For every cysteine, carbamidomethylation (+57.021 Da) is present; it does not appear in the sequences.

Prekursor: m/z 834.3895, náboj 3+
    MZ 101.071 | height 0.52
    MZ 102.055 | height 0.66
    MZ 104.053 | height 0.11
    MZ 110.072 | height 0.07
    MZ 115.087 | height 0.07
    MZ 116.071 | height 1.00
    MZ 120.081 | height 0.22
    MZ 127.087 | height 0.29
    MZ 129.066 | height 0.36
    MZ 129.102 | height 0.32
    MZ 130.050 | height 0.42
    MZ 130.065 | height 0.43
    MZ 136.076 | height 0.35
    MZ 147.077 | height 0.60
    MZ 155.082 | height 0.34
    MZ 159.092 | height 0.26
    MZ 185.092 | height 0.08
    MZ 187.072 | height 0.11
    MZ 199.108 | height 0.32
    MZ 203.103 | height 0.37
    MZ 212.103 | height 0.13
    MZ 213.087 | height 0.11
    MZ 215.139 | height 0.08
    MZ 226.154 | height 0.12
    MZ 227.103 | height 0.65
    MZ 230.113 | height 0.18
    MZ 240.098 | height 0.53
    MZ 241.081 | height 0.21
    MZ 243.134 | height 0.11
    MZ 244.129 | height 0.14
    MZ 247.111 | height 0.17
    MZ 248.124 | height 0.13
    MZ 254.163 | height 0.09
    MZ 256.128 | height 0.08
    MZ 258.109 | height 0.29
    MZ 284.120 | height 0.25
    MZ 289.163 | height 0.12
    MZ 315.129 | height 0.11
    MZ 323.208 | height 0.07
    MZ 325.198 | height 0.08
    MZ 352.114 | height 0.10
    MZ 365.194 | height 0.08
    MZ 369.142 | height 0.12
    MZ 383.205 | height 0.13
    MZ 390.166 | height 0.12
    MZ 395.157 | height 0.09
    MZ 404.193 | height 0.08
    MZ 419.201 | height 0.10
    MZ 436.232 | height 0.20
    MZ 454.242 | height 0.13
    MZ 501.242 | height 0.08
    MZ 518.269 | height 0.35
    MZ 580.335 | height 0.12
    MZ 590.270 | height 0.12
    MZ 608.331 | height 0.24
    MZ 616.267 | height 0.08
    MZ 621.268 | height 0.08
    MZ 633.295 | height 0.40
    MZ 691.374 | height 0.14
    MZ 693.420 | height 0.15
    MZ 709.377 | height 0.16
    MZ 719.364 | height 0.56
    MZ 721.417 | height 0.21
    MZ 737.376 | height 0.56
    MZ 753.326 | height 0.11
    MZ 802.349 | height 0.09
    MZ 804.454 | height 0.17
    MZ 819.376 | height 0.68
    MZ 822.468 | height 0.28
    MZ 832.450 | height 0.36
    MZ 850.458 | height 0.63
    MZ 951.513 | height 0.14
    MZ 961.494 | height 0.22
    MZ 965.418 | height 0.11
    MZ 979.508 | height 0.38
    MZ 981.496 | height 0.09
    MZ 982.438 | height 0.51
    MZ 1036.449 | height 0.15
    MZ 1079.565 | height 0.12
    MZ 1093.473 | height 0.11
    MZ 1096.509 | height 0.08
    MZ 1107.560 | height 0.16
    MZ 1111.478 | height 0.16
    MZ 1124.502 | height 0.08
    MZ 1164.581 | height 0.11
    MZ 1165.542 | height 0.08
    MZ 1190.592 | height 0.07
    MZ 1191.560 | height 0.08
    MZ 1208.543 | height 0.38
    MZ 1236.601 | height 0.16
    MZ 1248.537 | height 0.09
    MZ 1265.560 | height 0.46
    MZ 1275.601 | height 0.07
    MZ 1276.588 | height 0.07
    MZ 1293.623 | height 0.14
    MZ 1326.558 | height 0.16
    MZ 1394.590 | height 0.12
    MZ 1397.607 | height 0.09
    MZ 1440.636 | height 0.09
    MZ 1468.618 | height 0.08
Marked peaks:
y10++ 633.30
b2 227.10
b3 383.21
b4 454.24
b6 737.38
b7 850.46
b8 979.51
b9 1107.56
b10 1236.60
b11 1293.62
y12-NH3++ 753.33
b3-H2O 365.19
b4-H2O 436.23
b6-H2O 719.36
b7-H2O 832.45
b8-H2O 961.49
b11-NH3 1276.59
a1 102.06
a2 199.11
a6 709.38
a7 822.47
a9 1079.57
QEG internal 315.13
PRA internal 325.20
PEY internal 390.17
PRAPW internal 608.33
PRAPWI internal 721.42
imm Q 101.07
imm Y 136.08
imm W 159.09
Top candidate: EPRAPWIEQEGPEYWDLQ(deam)TR, 0.70 or EPRAPWIEQEGPEYWDLQTR isolated at M+1, 0.20
Precursor neutral mass: 2500.147 Da

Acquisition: The sample was obtained from Homo sapiens. HLA-DQ was affinity purified with anti-DQ antibody SPV-L3, and peptides were acid eluted and desalted on C18 tips. Analysis used nano-LC on a PepMap C18 15 cm column with a 45 min gradient, Q Exactive data-dependent MS/MS, and MaxQuant label-free quantification. Experimental condition: strain: EBV-transformed B-lymphoblastoid cell line; material: cells; medium: RPMI with 10% fetal calf serum; extract: HLA-DQ bound peptides, anti-DQ affinity purification and acid elution; method: nano-LC C18, Q Exactive data-dependent acquisition, positive mode. Which fragmentation method? HCD.